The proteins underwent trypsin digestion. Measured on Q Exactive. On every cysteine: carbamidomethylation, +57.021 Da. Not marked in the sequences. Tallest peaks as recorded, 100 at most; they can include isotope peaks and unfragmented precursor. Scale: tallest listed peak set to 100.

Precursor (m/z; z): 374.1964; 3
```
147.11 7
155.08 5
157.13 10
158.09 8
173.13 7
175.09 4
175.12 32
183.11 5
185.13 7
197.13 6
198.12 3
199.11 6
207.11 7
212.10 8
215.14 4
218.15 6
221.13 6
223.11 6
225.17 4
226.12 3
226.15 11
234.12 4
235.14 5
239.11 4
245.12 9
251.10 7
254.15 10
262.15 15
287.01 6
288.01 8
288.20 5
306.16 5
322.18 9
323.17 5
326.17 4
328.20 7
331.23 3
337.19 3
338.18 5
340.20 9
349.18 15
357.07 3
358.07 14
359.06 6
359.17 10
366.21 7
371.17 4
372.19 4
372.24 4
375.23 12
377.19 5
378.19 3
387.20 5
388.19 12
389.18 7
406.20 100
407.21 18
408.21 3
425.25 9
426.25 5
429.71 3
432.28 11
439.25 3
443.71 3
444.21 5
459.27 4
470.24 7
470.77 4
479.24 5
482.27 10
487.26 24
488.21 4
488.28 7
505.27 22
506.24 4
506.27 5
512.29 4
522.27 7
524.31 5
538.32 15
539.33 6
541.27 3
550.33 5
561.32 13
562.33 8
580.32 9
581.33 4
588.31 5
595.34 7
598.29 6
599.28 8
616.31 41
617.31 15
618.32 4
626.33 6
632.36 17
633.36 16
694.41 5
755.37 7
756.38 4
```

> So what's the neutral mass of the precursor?
Evaluating 3 × (m/z − 1.00728) gives 1119.567 Da.

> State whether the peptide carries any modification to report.
No modifications to list.

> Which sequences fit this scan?
KPNFEVGSSR (99%)

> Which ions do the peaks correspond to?
y_1 = 175.12, y_2 = 262.15, y_3 = 349.18, y_3++ = 175.09, y_4 = 406.20, y_5 = 505.27, b_2 = 226.15, b_3 = 340.20, b_4 = 487.26, b_5 = 616.31, y_1-NH3 = 158.09, y_2-NH3 = 245.12, y_4-H2O = 388.19, y_4-NH3 = 389.18, b_3-H2O = 322.18, b_3-NH3 = 323.17, b_4-NH3 = 470.24, b_5-NH3 = 599.28, b_7-NH3 = 755.37, a_4 = 459.27, a_5 = 588.31, int. PN = 212.10, int. PNF = 359.17, int. PNFE = 488.21, y_4 13C = 407.21, y_4 13C2 = 408.21, y_5 13C = 506.27, b_5 13C = 617.31, b_5 13C2 = 618.32, b_7-NH3 13C = 756.38

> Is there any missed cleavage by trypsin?
Zero missed sites.

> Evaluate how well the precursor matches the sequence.
The mass error is +0.1 ppm, as the calculated m/z is 374.1964.